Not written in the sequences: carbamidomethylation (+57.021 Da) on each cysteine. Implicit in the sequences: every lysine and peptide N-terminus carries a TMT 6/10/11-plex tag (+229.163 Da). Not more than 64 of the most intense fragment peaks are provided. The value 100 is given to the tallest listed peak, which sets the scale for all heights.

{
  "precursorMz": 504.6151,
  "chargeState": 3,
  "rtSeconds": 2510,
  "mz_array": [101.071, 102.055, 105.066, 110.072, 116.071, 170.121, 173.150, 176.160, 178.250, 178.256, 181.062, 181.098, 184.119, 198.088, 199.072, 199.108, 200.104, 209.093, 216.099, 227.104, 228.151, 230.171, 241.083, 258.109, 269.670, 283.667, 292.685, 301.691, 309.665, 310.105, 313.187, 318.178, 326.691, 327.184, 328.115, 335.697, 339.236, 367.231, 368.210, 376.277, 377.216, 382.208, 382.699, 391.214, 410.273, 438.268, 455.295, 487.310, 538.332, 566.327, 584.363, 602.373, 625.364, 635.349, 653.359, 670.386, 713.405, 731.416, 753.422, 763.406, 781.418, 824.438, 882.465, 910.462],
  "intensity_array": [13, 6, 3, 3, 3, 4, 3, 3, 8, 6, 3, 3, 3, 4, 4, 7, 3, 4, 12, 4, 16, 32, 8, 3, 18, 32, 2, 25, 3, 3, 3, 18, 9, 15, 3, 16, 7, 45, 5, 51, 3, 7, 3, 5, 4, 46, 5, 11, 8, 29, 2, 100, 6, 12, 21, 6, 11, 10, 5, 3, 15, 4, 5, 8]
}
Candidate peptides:
1. HAQSQEPEK (very high, 99%)
PTMs: only the fixed ones
Calculated monoisotopic mass: 1510.8146 Da
Precursor error: +5.9 ppm
Bond coverage: 7 of 8
Source protein: Formamidopyrimidine-DNA glycosylase (mutM, B8FU83)
Position in protein: 84-92
Specificity: one end was not made by the enzyme
Interpreted peaks: 376.277: y1; 602.373: y3; 301.691: y3(2+); 731.416: y4; 367.231: b1; 184.119: b1(2+); 438.268: b2; 566.327: b3; 283.667: b3(2+); 653.359: b4; 327.184: b4(2+); 781.418: b5; 391.214: b5(2+); 910.462: b6; 487.310: y2-18; 584.363: y3-18; 292.685: y3-18(2+); 713.405: y4-18; 635.349: b4-18; 318.178: b4-18(2+); 763.406: b5-18; 382.208: b5-18(2+); 382.699: b5-17(2+); 339.236: a1; 410.273: a2; 538.332: a3; 625.364: a4; 753.422: a5; 882.465: a6; 198.088: int QS-18; 199.108: int EP-28; 200.104: int AQ; 209.093: int EP-18; 216.099: int QS; 227.104: int EP; 258.109: int QE; 101.071: Q immonium; 102.055: E immonium; 110.072: H immonium; 230.171: tag ion

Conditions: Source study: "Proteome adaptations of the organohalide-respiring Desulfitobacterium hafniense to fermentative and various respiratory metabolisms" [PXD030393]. This sample is of Desulfitobacterium hafniense DCB-2 origin. Recorded for this sample: strain: DCB-2; material: cells; extract: OFF-Gel peptide fraction; fraction: 05. Cleaved with trypsin. Instrument and fragmentation method: Orbitrap Fusion Lumos, HCD.